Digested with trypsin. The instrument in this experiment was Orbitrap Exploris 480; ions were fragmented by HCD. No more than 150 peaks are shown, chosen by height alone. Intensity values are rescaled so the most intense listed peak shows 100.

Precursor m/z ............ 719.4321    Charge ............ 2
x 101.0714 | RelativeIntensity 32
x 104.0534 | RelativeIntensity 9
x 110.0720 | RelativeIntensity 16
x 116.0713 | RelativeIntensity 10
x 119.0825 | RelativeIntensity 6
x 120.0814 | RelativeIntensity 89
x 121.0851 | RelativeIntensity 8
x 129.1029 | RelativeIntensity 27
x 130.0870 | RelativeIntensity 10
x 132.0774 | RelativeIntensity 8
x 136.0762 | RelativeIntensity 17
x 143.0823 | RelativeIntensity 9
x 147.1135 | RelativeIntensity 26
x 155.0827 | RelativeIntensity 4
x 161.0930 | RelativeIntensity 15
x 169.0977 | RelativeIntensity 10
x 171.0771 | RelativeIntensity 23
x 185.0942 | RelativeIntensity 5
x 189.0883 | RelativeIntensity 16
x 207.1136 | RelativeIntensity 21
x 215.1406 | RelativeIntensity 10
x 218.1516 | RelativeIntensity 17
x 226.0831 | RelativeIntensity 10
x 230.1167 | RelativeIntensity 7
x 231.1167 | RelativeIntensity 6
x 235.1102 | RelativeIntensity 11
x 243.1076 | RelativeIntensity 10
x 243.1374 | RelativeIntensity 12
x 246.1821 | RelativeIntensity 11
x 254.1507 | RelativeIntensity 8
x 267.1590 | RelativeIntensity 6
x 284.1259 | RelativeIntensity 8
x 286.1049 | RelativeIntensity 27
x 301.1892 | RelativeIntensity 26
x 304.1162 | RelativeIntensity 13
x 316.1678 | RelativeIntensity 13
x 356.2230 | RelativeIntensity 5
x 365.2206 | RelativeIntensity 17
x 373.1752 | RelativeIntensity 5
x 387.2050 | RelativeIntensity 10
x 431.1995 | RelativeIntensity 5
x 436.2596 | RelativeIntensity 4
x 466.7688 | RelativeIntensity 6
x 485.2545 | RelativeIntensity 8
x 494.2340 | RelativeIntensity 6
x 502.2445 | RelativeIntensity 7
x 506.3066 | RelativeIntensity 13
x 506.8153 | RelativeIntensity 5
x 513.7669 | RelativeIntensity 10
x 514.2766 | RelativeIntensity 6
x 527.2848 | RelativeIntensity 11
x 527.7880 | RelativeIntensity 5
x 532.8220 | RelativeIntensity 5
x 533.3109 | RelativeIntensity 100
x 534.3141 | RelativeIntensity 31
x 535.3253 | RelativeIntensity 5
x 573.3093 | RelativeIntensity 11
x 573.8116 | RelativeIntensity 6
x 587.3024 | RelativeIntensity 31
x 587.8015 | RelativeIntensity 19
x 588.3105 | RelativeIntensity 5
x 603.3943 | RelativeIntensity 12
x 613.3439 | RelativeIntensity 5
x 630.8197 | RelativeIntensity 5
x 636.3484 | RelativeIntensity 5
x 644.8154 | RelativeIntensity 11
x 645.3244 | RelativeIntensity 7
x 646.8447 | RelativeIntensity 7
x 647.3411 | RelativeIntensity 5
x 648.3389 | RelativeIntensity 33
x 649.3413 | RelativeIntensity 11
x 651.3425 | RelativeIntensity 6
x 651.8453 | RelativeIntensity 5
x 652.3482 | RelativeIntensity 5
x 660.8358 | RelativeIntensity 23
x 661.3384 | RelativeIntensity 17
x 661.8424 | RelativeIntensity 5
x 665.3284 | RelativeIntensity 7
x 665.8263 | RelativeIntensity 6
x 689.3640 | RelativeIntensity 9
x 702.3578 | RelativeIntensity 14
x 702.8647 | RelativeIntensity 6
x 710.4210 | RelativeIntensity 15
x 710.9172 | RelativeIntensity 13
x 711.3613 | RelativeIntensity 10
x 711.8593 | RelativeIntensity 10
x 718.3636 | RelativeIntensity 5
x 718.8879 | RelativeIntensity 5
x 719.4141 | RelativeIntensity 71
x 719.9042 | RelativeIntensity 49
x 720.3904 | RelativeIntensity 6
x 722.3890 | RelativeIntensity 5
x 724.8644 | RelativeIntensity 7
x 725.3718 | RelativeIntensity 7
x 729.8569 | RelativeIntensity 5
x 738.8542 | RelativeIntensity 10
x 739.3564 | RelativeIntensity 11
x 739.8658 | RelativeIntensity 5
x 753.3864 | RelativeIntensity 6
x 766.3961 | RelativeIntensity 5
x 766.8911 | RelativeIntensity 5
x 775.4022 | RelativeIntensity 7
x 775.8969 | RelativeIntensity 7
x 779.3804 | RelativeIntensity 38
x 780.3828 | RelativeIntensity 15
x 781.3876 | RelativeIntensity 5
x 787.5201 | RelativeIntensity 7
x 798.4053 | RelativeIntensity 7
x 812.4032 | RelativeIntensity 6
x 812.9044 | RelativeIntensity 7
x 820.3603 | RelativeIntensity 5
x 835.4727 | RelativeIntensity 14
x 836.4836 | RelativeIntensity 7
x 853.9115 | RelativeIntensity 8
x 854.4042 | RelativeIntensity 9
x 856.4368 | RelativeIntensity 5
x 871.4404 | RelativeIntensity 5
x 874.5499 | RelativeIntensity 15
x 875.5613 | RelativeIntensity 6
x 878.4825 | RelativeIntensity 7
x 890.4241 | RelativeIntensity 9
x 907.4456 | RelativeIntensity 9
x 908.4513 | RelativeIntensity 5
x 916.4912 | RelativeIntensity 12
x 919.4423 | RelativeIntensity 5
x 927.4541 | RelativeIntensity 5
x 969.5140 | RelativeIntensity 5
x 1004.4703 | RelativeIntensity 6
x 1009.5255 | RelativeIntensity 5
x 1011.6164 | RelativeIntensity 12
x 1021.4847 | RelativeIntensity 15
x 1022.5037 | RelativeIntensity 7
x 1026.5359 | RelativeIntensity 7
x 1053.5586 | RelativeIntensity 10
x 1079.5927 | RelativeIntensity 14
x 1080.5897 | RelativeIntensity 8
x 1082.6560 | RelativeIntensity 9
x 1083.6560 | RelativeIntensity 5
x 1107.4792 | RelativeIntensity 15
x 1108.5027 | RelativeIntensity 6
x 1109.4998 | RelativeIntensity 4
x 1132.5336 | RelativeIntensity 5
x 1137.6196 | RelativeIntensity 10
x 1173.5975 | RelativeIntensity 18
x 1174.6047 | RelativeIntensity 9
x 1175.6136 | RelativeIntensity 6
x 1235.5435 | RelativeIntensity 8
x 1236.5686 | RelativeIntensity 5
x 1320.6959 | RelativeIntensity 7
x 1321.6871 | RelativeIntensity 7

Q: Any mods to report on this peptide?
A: No, there is none to report.

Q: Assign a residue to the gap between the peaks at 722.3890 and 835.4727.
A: They sit 113.0837 apart, and that matches leucine or isoleucine (L/I) (residue mass 113.0841).

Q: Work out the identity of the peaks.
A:
y_1: 147.11
y_2: 246.18
y_5: 603.39
y_7: 787.52
y_8: 874.55
y_9: 1011.62
y_9(2+): 506.31
y_10: 1082.66
b_2: 243.14
b_3: 356.22
b_6: 651.34
b_7: 722.39
b_8: 835.47
b_9(2+): 466.77
b_10: 1079.59
y_1-H2O: 129.10
y_1-NH3: 130.09
y_10-H2O(2+): 532.82
y_10-NH3(2+): 533.31
a_2: 215.14
p-H2O(2+): 710.42
immonium H: 110.07
immonium F: 120.08
immonium F iso1: 121.09
b_6 iso1: 652.35
p-H2O(2+) iso1: 710.92
b_8 iso1: 836.48
b_10 iso1: 1080.59
y_10 iso1: 1083.66

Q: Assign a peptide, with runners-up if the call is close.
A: EIIAHSALPFIVK (confidence 99%)
Probable co-eluting peptide: STDPGSKDKGGELGFFTQNQMDPAFAK (4+), giving b_2 189.09, y_2 218.15, b_3 304.12, y_3 365.22, y_4 436.26, y_6 648.34, y_7 779.38, y_8 907.45, y_9 1021.48